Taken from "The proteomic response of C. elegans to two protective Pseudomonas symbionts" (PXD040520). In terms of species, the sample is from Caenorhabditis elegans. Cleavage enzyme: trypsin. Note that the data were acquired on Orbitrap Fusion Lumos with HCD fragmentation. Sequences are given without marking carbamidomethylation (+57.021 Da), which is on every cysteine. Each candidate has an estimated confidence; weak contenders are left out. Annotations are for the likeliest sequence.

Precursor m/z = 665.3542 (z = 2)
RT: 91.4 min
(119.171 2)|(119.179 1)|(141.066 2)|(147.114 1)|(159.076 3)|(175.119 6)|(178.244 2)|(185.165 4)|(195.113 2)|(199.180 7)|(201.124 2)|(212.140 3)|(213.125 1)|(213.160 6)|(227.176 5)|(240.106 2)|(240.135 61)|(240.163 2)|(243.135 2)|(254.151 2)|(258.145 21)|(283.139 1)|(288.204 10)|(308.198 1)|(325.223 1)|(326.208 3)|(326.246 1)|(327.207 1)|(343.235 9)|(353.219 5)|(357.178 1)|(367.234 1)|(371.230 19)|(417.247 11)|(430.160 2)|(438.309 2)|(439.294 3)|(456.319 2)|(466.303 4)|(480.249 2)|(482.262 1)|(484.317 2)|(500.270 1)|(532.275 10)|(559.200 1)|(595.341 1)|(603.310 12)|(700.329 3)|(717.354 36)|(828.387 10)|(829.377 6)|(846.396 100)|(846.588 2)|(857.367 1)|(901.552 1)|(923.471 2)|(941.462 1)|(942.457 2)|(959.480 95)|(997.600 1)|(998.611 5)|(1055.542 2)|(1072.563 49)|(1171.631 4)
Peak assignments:
141.07	b2-H2O
159.08	b2
175.12	y1
185.17	internal VL-CO
199.18	internal LI-CO
201.12	internal TV
213.16	internal VL
227.18	internal LI
240.14	b3-H2O
243.14	internal IE
258.15	b3
288.20	y2
326.25	internal VLI
343.24	a4
353.22	b4-H2O
357.18	internal IEN
371.23	b4
417.25	y3
430.16	internal ENAD
456.32	a5
466.30	b5-H2O
480.25	y8²⁺
484.32	b5
532.28	y4
595.34	b6-H2O
603.31	y5
700.33	y6-NH3
717.35	y6
828.39	y7-H2O
829.38	y7-NH3
846.40	y7
941.46	y8-H2O
942.46	y8-NH3
959.48	y8
1055.54	y9-NH3
1072.56	y9
1171.63	y10
Rank 1: GTVLIENADELR - 99%
Modifications: none | Monoisotopic mass: 1328.6936 Da | Precursor error: +0.2 ppm | Backbone bonds with an ion: 10 of 11 | Neutral mass: 1328.694 Da | Order not fixed by the main ion series: G1-T2